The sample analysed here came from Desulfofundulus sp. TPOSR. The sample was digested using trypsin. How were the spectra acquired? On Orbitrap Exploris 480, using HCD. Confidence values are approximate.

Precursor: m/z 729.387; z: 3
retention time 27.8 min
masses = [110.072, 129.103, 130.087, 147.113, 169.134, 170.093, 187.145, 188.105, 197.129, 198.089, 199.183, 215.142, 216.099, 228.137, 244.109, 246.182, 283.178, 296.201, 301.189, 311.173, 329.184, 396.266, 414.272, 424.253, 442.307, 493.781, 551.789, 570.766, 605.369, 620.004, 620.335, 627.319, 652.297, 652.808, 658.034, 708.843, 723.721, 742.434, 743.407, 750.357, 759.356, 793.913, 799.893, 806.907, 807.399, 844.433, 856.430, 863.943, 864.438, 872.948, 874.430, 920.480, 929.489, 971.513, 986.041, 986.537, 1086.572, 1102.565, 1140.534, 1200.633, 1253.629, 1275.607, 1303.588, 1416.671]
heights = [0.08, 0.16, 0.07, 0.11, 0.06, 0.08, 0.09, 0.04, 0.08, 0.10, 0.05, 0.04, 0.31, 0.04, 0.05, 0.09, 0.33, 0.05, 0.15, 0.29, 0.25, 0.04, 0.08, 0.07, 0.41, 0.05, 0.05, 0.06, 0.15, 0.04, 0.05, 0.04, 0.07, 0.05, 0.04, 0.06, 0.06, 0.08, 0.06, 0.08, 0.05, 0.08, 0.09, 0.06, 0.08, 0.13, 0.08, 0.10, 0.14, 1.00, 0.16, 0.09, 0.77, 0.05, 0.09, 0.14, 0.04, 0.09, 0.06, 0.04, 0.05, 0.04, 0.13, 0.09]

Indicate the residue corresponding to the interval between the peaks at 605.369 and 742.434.
Difference 137.065, in line with histidine (H) (residue mass 137.059).

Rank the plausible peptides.
1. GGTILGTTNRDNPFHYPVVK (firm)

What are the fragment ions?
147.113 y1, 246.182 y2, 442.307 y4, 605.369 y5, 742.434 y6, 986.537 y8, 493.781 y8^2, 793.913 y13^2, 844.433 y14^2, 872.948 y15^2, 929.489 y16^2, 986.041 y17^2, 216.099 b3, 329.184 b4, 1086.572 b11, 129.103 y1-H2O, 130.087 y1-NH3, 863.943 y15-H2O^2, 864.438 y15-NH3^2, 920.480 y16-H2O^2, 198.089 b3-H2O, 311.173 b4-H2O, 424.253 b5-H2O, 188.105 a3, 301.189 a4, 723.721 p-NH3^3, 169.134 internal-PV-CO, 187.145 internal-TI-CO, 197.129 internal-PV, 215.142 internal-TI, 296.201 internal-PVV, 110.072 imm H

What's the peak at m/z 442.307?
That's y4 at m/z 442.307, in other words the last 4 residues (PVVK), charge 1+.

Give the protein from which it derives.
ATP-dependent 6-phosphofructokinase (pfkA, A0A1M6DFJ2, Desulfofundulus thermosubterraneus), residues 71 to 90.

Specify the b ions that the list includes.
b3, b4 and b11.

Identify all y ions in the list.
y1, y2, y4, y5, y6, y8, y13, y14, y15, y16 and y17.